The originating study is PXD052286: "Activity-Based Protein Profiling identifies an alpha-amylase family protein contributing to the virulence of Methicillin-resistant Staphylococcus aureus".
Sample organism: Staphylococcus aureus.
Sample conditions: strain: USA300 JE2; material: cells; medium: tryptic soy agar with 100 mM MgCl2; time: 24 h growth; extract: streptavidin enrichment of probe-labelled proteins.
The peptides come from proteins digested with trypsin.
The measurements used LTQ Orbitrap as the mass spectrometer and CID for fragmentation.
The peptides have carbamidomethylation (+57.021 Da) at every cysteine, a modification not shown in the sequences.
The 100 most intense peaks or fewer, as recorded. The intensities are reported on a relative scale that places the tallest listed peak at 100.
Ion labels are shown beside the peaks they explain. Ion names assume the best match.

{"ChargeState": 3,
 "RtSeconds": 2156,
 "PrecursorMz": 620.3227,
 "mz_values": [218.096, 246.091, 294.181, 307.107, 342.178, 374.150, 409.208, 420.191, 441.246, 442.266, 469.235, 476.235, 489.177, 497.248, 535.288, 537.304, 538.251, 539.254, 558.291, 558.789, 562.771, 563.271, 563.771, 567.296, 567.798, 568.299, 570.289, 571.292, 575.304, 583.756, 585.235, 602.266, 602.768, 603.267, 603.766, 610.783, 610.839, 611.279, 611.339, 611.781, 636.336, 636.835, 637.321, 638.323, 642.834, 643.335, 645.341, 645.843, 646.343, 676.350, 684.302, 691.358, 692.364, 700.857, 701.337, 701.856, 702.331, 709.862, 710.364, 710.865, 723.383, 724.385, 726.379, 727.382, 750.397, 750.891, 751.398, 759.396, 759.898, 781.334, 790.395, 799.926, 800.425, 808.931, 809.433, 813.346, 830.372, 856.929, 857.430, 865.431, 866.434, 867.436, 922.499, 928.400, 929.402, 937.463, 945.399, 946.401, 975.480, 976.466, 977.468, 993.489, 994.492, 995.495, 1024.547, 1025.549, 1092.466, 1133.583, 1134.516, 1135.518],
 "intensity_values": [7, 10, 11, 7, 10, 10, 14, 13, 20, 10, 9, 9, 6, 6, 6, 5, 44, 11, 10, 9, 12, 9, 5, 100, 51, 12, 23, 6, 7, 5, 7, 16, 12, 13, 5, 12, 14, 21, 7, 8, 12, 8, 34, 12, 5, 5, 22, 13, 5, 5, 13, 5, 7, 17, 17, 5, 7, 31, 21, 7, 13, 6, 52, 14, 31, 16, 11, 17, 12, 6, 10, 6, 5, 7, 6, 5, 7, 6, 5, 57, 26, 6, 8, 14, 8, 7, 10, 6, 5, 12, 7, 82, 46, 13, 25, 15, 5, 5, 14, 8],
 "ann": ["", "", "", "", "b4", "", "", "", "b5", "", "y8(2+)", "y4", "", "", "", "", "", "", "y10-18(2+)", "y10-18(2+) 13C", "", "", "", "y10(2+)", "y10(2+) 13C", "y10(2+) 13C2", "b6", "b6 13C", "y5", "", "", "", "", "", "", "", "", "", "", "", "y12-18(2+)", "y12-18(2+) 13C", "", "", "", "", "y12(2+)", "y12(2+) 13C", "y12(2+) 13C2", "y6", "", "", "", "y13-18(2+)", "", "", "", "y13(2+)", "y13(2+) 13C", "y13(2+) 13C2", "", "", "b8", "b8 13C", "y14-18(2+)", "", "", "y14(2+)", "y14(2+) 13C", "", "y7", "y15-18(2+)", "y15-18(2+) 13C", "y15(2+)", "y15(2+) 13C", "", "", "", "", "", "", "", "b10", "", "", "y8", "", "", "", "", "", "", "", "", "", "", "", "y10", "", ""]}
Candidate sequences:
1) GGQVVEGVPVFNTVEEAK, near certain
Mods: none; Theoretical neutral mass: 1857.9472 Da; Matched intensity: 41%; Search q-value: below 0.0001; Protein: Succinate--CoA ligase [ADP-forming] subunit alpha (sucD, P66866); Organism: Staphylococcus aureus; Precursor neutral mass: 1857.946 Da